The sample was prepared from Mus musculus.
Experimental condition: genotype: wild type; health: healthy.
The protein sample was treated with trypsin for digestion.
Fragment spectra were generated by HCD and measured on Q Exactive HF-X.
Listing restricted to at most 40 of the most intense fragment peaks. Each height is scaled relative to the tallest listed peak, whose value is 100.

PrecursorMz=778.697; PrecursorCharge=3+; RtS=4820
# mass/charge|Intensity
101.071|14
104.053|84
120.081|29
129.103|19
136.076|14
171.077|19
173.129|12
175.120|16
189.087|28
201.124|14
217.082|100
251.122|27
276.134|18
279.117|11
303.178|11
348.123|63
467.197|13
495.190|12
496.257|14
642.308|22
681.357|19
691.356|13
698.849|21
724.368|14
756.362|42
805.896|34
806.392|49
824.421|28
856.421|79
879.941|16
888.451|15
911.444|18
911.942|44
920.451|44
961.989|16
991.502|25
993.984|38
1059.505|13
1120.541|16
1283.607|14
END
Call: TDMFQTVDLYEGKDM(+15.99)AAVQR, secure
PTMs: oxidation on M15; Molecular formula: C99H156N26O35S2; Calculated mass: 2333.0668 Da; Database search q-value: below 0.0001; Source protein: Transgelin (Tagln, P37804); Residues: 109-128; Measured neutral mass: 2333.069 Da; Stretches of unproven order: T1-D2, G12-D14, M15-V18
Fragment ions:
m/z 101.071: imm. Q
m/z 104.053: imm. M
m/z 120.081: imm. F
m/z 136.076: imm. Y
m/z 173.129: TV-CO internal
m/z 175.120: y1
m/z 189.087: a2
m/z 201.124: TV internal
m/z 217.082: b2
m/z 251.122: MF-CO internal
m/z 276.134: FQ internal
m/z 279.117: MF internal
m/z 303.178: y2
m/z 348.123: b3
m/z 467.197: a4
m/z 495.190: b4
m/z 496.257: y9++
m/z 642.308: y11++
m/z 691.356: y6
m/z 698.849: y12++
m/z 724.368: y13-CH4SO++
m/z 756.362: y13++
m/z 805.896: y14++
m/z 806.392: y14++ M+1
m/z 824.421: y15-CH4SO++
m/z 856.421: y15++
m/z 888.451: y16-CH4SO++
m/z 911.444: y16-H2O++
m/z 911.942: y16-NH3++
m/z 920.451: y16++
m/z 961.989: y17-CH4SO++
m/z 991.502: y9
m/z 993.984: y17++
m/z 1059.505: y18++
m/z 1120.541: y10
m/z 1283.607: y11